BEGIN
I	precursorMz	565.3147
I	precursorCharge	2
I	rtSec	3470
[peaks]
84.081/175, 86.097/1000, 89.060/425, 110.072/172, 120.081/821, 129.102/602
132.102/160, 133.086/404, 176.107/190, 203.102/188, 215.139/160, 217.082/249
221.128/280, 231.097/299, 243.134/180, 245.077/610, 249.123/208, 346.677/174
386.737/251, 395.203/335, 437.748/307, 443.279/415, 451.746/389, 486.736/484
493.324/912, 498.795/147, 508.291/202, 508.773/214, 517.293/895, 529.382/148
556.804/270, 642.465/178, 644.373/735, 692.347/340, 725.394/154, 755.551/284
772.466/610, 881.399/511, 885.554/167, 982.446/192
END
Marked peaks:
ion	m/z
y1	132.102
y5	644.373
y6	772.466
y6^2+	386.737
y7	885.554
y7^2+	443.279
b2	245.077
y2-18	243.134
y8-18^2+	498.795
a2	217.082
parent-17^2+	556.804
Imm-K-17	84.081
Imm-L/I	86.097
Possible identities:
  DEIKNLREL	confident
Formula: C48H84N14O17; Calculated mass: 1128.6139 Da; Share of listed intensity explained: 34%; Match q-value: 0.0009; Species: Homo sapiens; Observed mass: 1128.615 Da; Order not shown by the fragments: D1-E2, N5-E8

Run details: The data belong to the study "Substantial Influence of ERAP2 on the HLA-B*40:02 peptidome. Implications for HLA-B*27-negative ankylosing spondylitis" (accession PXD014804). Origin (species): Homo sapiens. Recorded for this sample: strain: HMy2.C1R transfected with HLA-B*40:02; material: B lymphoblastoid cells; extract: HLA class I-bound peptides (W6/32 immunoaffinity, acid elution). Proteolytic digestion was not part of the sample preparation. For these measurements the instrument was Q Exactive and fragmentation was done by HCD.